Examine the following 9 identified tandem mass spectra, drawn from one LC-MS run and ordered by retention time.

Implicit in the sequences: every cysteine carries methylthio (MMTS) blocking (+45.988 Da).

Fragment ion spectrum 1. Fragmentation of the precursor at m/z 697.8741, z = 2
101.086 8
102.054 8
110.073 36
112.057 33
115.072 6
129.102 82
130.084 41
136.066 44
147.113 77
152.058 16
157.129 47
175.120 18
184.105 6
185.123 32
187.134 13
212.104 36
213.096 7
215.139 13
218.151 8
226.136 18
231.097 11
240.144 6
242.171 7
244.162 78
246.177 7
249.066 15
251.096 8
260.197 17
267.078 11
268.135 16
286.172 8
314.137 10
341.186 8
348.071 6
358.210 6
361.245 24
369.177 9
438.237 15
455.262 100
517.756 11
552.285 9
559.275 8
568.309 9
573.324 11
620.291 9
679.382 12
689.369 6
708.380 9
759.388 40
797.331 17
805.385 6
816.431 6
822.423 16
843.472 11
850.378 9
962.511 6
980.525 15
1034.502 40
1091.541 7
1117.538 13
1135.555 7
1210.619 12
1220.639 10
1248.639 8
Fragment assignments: y1 at 147.113, y2 at 260.197, y3 at 361.245, y5 at 573.324, y7 at 843.472, y8 at 980.525, y10 at 1210.619, b6 at 708.380, b7 at 822.423, b9 at 1034.502, b9 2+ at 517.756, b10 at 1135.555, b11 at 1248.639, y1-H2O at 129.102, y1-NH3 at 130.084, y8-H2O at 962.511, b10-H2O at 1117.538, b10-H2O 2+ at 559.275, a11 at 1220.639, internal-PDT at 314.137, imm. E at 102.054, imm. H at 110.073
Proposed peptides:
* ALTEHRNPDTLK (prob. 99%)
Modified residues: none
Chemical formula: C59H99N19O20
Cleavages seen: 8 of 11
Protein match: STI1 domain-containing protein (KY290_035441, A0ABQ7U7W9)
Measured neutral mass: 1393.734 Da
Order taken from the database: A1-L2, T3-E4, P8-D9

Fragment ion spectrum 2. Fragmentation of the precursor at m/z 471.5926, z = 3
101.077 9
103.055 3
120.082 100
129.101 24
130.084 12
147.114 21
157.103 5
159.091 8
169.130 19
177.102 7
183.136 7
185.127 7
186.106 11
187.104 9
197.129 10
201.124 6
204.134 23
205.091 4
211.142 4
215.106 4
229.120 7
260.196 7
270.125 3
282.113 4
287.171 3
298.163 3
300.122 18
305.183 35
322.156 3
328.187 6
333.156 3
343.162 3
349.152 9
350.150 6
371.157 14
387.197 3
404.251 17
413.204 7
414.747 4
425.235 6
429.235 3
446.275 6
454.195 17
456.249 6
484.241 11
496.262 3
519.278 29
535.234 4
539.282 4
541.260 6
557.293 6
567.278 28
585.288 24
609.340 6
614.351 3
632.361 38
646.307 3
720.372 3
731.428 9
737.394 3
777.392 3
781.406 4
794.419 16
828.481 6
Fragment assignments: y1 at 147.114, y2 at 204.134, y3 at 305.183, y4 at 404.251, y5 at 519.278, y6 at 632.361, y7 at 731.428, y8 at 828.481, y8 2+ at 414.747, b2 at 211.142, b4 at 413.204, b5 at 484.241, b6 at 585.288, b8 at 781.406, y1-H2O at 129.101, y1-NH3 at 130.084, y2-NH3 at 187.104, y3-H2O at 287.171, y6-H2O at 614.351, b6-H2O at 567.278, a5 at 456.249, a6 at 557.293, internal-PV at 197.129, internal-VT at 201.124, internal-LD at 229.120, internal-PSD at 300.122, internal-VLD at 328.187, internal-PSDA at 371.157, internal-LDVT at 429.235
Proposed peptides:
* LPSDATPVLDVTGK (prob. 99%)
Modified residues: none
Chemical formula: C62H105N15O22
Cleavages seen: 11 of 13
Measured neutral mass: 1411.756 Da
Order taken from the database: L1-P2, S3-D4

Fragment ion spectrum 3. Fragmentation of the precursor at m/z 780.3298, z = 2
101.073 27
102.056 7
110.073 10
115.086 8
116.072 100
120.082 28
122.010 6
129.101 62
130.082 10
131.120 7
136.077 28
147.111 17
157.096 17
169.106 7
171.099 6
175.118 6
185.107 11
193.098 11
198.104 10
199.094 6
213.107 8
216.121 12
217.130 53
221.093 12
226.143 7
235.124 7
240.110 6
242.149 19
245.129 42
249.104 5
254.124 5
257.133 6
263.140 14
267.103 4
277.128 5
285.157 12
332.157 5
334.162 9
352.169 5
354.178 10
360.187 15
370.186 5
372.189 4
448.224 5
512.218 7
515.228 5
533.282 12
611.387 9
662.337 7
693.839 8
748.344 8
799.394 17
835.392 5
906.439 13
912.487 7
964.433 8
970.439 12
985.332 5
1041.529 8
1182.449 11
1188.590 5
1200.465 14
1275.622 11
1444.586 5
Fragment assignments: y1 at 116.072, y2 at 263.140, y3 at 360.187, b9 at 835.392, b10 at 964.433, b12 at 1200.465, b14 at 1444.586, y2-H2O at 245.129, b12-H2O at 1182.449, imm. E at 102.056, imm. F at 120.082, imm. Y at 136.077
Proposed peptides:
* KSPGGGTYSECSPFP (prob. 90%)
Modified residues: only the fixed ones
Chemical formula: C67H98N16O23S2
Cleavages seen: 5 of 14
Measured neutral mass: 1558.645 Da
Order taken from the database: K1-S9, C11-S12

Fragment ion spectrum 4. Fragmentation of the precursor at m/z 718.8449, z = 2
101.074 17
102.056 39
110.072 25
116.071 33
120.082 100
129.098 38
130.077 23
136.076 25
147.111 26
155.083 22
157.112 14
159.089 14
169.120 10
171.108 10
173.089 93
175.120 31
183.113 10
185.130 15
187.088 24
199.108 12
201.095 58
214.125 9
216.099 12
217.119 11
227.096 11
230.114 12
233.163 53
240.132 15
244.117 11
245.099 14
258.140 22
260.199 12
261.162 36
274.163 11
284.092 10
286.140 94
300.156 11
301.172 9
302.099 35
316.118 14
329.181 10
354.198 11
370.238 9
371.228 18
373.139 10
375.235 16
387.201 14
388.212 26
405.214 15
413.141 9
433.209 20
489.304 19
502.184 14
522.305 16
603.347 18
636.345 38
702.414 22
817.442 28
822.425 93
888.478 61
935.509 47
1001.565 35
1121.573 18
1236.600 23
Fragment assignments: y1 at 175.120, y3 at 375.235, y4 at 522.305, y5 at 636.345, y6 at 822.425, y7 at 935.509, y9 at 1121.573, y10 at 1236.600, b4 at 373.139, internal-GEI at 300.156, internal-EDG at 302.099, imm. E at 102.056, imm. F at 120.082
Proposed peptides:
* AEDGEIWNFTVR (prob. 99%)
Modified residues: none
Chemical formula: C64H93N17O21
Cleavages seen: 9 of 11
Protein match: Pyruvate kinase (KY290_038493, A0ABQ7U0G0)
Measured neutral mass: 1435.675 Da
Order taken from the database: A1-E2, T10-V11
Probably co-isolated: GDLFLADVNTQLK (2+), giving y1 at 147.111, y2 at 260.199, b3 at 286.140, b4 at 433.209, y4 at 489.304, y5 at 603.347, y6 at 702.414, y7 at 817.442, y8 at 888.478, y9 at 1001.565

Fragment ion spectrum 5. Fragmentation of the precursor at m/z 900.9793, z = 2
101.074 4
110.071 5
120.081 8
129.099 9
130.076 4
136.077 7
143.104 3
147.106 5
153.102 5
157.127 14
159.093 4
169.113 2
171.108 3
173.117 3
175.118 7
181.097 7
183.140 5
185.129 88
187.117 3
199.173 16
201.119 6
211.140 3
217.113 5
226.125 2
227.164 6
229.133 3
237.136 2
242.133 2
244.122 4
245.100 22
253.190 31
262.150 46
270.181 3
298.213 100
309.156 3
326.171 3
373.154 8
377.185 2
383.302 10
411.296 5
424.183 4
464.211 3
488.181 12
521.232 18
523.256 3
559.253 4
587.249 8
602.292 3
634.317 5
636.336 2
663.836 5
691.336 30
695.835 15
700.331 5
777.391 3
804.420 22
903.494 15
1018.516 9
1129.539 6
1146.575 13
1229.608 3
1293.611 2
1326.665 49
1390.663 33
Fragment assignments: y1 at 175.118, y2 at 262.150, y4 at 464.211, y5 at 521.232, y6 at 634.317, y7 at 691.336, y8 at 804.420, y9 at 903.494, y10 at 1018.516, y11 at 1146.575, y12 at 1293.611, y13 at 1390.663, y13 2+ at 695.835, b2 at 185.129, b3 at 298.213, b4 at 411.296, y11-NH3 at 1129.539, y12-CH4SO at 1229.608, y13-CH4SO at 1326.665, y13-CH4SO 2+ at 663.836, a4 at 383.302, internal-VLG at 270.181, internal-PM(+15.99)Q at 373.154, internal-PM(+15.99)QD at 488.181, internal-PM(+15.99)QDV at 587.249, internal-PM(+15.99)QDVL at 700.331
Proposed peptides:
* IAIIPM(+15.99)QDVLGLGSDSR (prob. 99%)
Modified residues: oxidation on M6
Chemical formula: C77H133N21O26S
Cleavages seen: 14 of 16
Measured neutral mass: 1799.944 Da
Order taken from the database: I1-A2, S14-D15

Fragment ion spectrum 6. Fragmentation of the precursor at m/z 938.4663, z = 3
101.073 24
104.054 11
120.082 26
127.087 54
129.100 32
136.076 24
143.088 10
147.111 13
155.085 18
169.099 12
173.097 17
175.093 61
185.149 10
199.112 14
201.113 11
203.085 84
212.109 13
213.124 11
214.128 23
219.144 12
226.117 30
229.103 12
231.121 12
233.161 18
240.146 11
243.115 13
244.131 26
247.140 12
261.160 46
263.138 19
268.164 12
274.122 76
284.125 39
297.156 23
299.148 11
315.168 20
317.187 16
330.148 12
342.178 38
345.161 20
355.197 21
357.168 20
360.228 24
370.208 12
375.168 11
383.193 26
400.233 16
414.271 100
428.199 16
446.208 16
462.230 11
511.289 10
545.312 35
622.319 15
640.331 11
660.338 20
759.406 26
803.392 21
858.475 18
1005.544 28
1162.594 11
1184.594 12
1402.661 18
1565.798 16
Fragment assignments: y1 at 147.111, y4 at 414.271, y5 at 545.312, y6 at 660.338, y7 at 759.406, y8 at 858.475, y9 at 1005.544, y14 at 1565.798, y21 2+ at 1184.594, b2 at 203.085, b3 at 274.122, b4 at 345.161, b5 at 446.208, b5-H2O at 428.199, a2 at 175.093, internal-AAT-H2O at 226.117, internal-MP at 229.103, internal-AAT at 244.131, internal-YV at 263.138, internal-PGL at 268.164, internal-PAD at 284.125, internal-YPN at 375.168, internal-PADV at 383.193, internal-PADVK at 511.289, internal-PADVKE at 640.331, imm. M at 104.054, imm. F at 120.082, imm. Y at 136.076
Proposed peptides:
* AMAATPADVKEYPNSYVFVVDMPGLK (prob. 90%)
Modified residues: none
Chemical formula: C128H197N29O38S2
Cleavages seen: 12 of 25
Measured neutral mass: 2812.377 Da
Order taken from the database: A1-M2, P6-Y12, P13-V17, P23-L25

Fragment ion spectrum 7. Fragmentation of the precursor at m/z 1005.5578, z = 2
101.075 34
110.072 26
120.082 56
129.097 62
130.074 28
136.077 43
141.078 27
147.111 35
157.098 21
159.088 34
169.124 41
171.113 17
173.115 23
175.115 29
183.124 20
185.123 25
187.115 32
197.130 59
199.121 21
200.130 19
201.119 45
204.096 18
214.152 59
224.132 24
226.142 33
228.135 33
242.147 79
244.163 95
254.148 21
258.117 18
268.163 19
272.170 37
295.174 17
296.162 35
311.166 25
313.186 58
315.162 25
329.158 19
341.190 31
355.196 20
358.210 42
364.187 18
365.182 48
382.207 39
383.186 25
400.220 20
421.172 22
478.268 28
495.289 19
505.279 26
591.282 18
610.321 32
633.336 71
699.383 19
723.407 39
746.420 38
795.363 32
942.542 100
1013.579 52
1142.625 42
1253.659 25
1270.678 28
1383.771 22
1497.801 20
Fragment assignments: y1 at 147.111, y2 at 244.163, y3 at 358.210, y4 at 505.279, y6 at 633.336, y7 at 746.420, y9 at 942.542, y10 at 1013.579, y11 at 1142.625, y12 at 1270.678, y13 at 1383.771, y14 at 1497.801, b2 at 242.147, b3 at 313.186, b4 at 400.220, y12-NH3 at 1253.659, b3-H2O at 295.174, b3-NH3 at 296.162, b4-H2O at 382.207, b4-NH3 at 383.186, b5-H2O at 495.289, b6-NH3 at 610.321, b7-NH3 at 723.407, a2 at 214.152, internal-IG at 171.113, internal-PV at 197.130, internal-LN at 228.135, imm. F at 120.082
Proposed peptides:
* QLASLNLQEAPVIGAFNPK (prob. 99%)
Modified residues: none
Chemical formula: C91H148N24O27
Cleavages seen: 15 of 18
Measured neutral mass: 2009.101 Da
Order taken from the database: Q1-L2, P11-V12, G14-A15

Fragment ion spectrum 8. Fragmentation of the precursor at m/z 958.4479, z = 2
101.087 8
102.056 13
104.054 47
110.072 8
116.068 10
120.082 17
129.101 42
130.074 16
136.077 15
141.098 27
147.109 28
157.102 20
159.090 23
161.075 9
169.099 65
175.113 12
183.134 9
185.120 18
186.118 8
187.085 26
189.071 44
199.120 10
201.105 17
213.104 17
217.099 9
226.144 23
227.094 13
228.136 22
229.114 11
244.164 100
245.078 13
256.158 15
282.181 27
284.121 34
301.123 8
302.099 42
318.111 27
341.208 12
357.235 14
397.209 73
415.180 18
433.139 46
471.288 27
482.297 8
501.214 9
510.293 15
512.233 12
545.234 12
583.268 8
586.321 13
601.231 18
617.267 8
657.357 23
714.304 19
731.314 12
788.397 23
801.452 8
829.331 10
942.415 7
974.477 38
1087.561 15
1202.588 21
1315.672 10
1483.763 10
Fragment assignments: y2 at 244.164, y4 at 471.288, y5 at 586.321, y6 at 657.357, y7 at 788.397, y8 at 974.477, y9 at 1087.561, y10 at 1202.588, y11 at 1315.672, y13 at 1483.763, b2 at 189.071, b3 at 318.111, b4 at 433.139, b6 at 601.231, b7 at 714.304, b8 at 829.331, b9 at 942.415, y1-H2O at 129.101, a2 at 161.075, internal-PAL at 282.181, internal-GED at 302.099, internal-DPAL at 397.209, internal-PALDI at 510.293, imm. E at 102.056, imm. M at 104.054, imm. W at 159.090
Proposed peptides:
* MGEDPALDIWMADNLPK (prob. 99%)
Modified residues: none
Chemical formula: C84H130N20O27S2
Cleavages seen: 12 of 16
Measured neutral mass: 1914.881 Da
Order taken from the database: M1-G2, P5-A6, N14-L15, P16-K17

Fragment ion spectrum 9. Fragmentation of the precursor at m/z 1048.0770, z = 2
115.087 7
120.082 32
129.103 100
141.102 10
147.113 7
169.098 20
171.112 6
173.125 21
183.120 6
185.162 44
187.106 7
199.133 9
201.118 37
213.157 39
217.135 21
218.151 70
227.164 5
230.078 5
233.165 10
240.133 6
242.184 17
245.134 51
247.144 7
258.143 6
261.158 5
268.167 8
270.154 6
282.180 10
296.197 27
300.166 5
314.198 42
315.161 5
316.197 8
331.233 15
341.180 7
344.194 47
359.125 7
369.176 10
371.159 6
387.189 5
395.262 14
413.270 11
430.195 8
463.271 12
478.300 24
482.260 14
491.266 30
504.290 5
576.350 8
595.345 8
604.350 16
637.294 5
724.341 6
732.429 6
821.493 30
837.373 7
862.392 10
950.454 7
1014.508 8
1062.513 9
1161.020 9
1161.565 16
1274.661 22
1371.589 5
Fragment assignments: y2 at 218.151, y3 at 331.233, y4 at 478.300, y7 at 821.493, b2 at 213.157, b4 at 413.270, b9 at 1014.508, b10 at 1161.565, b11 at 1274.661, b3-H2O at 296.197, b4-H2O at 395.262, a2 at 185.162, internal-PFV at 344.194, internal-TVND at 430.195, internal-PFVF at 491.266, internal-PFVFI at 604.350, imm. F at 120.082
Proposed peptides:
* LVTVNDEKDFIPFVFIKA (prob. 90%)
Modified residues: none
Chemical formula: C101H155N21O27
Cleavages seen: 8 of 17
Measured neutral mass: 2094.139 Da
Order taken from the database: L1-V2, T3-V4, N5-D9, P12-V14, K17-A18

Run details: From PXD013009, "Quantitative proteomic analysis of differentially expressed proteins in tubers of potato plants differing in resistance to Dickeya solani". Organism(s): Solanum tuberosum. Lyophilized tuber tissue solubilized in ammonium bicarbonate/SDS, acetone precipitated, Lys-C and trypsin digested; nanoACQUITY BEH C18 nano-LC (5-35% acetonitrile, 180 min) coupled to Q Exactive, data-dependent MS/MS. Recorded for this sample: material: tuber tissue. The protease here was trypsin. The measurements were made on Q Exactive.